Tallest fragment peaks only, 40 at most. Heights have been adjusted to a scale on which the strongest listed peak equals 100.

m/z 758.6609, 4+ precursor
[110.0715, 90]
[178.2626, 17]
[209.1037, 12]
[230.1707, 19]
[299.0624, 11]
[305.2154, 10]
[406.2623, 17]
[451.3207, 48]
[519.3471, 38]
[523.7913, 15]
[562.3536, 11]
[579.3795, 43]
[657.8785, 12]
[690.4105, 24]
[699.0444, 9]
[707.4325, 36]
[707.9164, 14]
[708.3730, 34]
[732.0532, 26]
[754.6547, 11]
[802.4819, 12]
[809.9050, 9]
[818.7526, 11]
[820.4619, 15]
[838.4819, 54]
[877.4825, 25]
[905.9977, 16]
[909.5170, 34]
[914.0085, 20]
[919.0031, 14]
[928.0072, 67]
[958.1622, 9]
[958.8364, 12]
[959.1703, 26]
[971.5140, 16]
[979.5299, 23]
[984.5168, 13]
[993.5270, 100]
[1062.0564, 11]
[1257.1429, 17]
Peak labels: 110.0715: Imm-H, 209.1037: int. HA, 305.2154: intact tag, 406.2623: b1, 451.3207: y1, 519.3471: b2, 523.7913: y6++, 562.3536: y2-NH3, 579.3795: y2, 657.8785: b8++, 690.4105: y3-NH3, 707.4325: y3, 708.3730: b15+++, 732.0532: b16+++, 802.4819: b4, 809.9050: y11++, 820.4619: b11++, 838.4819: y4, 877.4825: b12++, 909.5170: y5, 919.0031: b13-H2O++, 928.0072: b13++, 984.5168: b14-H2O++, 993.5270: b14++, 1062.0564: b15++, 1257.1429: y18++
Possible peptides: {"(+304.21)-TIPWLENRVPENTMHAMQQK(+304.21)": "confident"}
Theoretical neutral mass: 3030.6029 Da; Protein: Alpha-actinin-1 (Actn1, Q7TPR4); Precursor neutral mass: 3030.614 Da; Stretches of unproven order: P3-W4, L5-R8, P10-E11

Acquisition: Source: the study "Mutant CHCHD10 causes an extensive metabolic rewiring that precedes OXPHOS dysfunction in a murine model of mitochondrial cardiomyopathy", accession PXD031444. Taxon: Mus musculus. Recorded for this sample: material: heart. The digest was prepared with trypsin. Fragment spectra were generated by HCD and measured on Orbitrap Fusion Lumos.